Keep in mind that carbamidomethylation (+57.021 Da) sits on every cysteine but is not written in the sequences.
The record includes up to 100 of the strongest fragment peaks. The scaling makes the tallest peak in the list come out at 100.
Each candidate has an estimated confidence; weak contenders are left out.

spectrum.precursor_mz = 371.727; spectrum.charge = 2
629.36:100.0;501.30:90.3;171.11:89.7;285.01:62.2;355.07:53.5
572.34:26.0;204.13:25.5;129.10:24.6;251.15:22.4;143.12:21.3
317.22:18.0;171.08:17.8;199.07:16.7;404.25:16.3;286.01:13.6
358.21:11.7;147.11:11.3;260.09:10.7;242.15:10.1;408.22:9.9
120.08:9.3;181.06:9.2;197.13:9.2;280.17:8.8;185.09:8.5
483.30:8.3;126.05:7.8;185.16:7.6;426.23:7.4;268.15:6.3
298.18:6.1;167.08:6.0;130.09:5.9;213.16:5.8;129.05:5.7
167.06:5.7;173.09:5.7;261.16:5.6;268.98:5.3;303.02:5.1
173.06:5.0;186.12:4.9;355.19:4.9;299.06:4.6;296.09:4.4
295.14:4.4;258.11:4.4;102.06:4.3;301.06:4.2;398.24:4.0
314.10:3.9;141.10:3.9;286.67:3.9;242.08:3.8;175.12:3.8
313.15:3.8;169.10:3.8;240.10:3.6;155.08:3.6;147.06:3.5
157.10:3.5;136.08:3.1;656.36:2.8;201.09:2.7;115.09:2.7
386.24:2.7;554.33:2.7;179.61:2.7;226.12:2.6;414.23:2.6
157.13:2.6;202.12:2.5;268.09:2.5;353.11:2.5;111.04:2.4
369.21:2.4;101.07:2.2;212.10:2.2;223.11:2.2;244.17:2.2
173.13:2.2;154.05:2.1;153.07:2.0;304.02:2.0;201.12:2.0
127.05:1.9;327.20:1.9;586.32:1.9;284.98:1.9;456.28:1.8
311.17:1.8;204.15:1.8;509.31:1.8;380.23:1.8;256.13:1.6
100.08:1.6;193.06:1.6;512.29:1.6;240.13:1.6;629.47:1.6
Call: LGAPSLGK
ID confidence: 99%
Modified residues: none
Calculated monoisotopic mass: 741.4385 Da
Matched intensity: 58%
Bond coverage: 7 of 7
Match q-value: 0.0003
Precursor neutral mass: 741.439 Da
Annotation: 147.11 = y1 +K | 204.13 = y2 +G | 317.22 = y3 +L | 404.25 = y4 +S | 501.30 = y5 +P | 251.15 = y5++ | 572.34 = y6 +A | 286.67 = y6++ | 629.36 = y7 +G | 171.11 = b2 +LG | 242.15 = b3 +A | 426.23 = b5 +PS | 129.10 = y1-H2O | 130.09 = y1-NH3 | 186.12 = y2-H2O | 386.24 = y4-H2O | 554.33 = y6-H2O | 408.22 = b5-H2O | 143.12 = a2 | 398.24 = a5 | 141.10 = int AP-CO | 157.10 = int PS-CO | 167.08 = int PS-H2O | 169.10 = int AP | 173.13 = int SL-CO | 185.09 = int PS | 201.12 = int SL | 226.12 = int GAP | 256.13 = int APS | 280.17 = int PSL-H2O | 298.18 = int PSL | 313.15 = int GAPS | 355.19 = int PSLG | 369.21 = int APSL

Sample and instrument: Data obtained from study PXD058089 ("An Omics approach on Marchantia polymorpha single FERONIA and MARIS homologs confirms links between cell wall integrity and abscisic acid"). The sample was prepared from Marchantia polymorpha. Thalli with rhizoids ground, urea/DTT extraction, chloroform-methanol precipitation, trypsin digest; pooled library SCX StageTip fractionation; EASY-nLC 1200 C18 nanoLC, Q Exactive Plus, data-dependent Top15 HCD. Conditions of this sample: run type: fraction series; material: thallus with rhizoids; pooled conditions: Tak-1, Tak-2, Mpfer-1, Mpmri-1; extract: strong cation exchange fractionation; fraction: SCX fraction 5. Protease: trypsin. Fragmentation: HCD; instrument: Q Exactive Plus.